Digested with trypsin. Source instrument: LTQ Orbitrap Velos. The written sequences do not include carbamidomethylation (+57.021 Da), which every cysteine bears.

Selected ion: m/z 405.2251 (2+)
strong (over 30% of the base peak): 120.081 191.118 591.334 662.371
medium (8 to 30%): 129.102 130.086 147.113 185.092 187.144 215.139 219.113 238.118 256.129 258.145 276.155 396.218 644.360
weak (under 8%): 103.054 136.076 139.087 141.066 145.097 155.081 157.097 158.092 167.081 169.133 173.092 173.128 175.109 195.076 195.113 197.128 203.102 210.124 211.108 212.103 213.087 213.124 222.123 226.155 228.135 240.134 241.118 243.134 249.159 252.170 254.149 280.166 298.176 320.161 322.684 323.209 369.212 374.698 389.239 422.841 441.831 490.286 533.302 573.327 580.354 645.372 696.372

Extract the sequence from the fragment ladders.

The precursor, m/z 405.2251 with charge state 2+, has neutral mass 808.436 Da.

The y ions, taken from the C-terminus, build up from water plus a proton (19.018):
y1 147.113: +128.095 = K
y2 276.155: +129.042 = E
y3 389.239: +113.084 = L/I
y4 490.286: +101.047 = T
y5 591.334: +101.048 = T
y6 662.371: +71.037 = A
From the end of the y ladder to the whole peptide (MH+): 147.07 = F

The b-ion series, read from the N-terminus, with a start of 1.007 (one proton):
b2 219.113: +218.106 = a mass that would fit A + F
b3 320.161: +101.048 = T

This spectrum was matched to FATTLEK, which has a computed mass of 808.433 Da. Caveat: nothing in these steps tells L from I.

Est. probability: 99%
Peaks accounted for: 120.081 -> F immonium | 591.334 -> y5 | 191.118 -> a2 | 662.371 -> y6 | 258.145 -> y2-H2O | 219.113 -> b2 | 187.144 -> int(TL-CO) | 185.092 -> int(TT-H2O) | 147.113 -> y1 | 276.155 -> y2 | 396.218 -> prec-H2O(2+) | 215.139 -> int(TL) | 129.102 -> y1-H2O | 130.086 -> y1-NH3 | 644.360 -> y6-H2O | 490.286 -> y4 | 175.109 -> int(TT-CO) | 389.239 -> y3 | 203.102 -> int(TT) | 155.081 -> int(AT-H2O) | 243.134 -> int(LE) | 573.327 -> y5-H2O | 173.092 -> int(AT) | 197.128 -> int(TL-H2O) | 320.161 -> b3 | 322.684 -> y6-H2O(2+) | 145.097 -> int(AT-CO)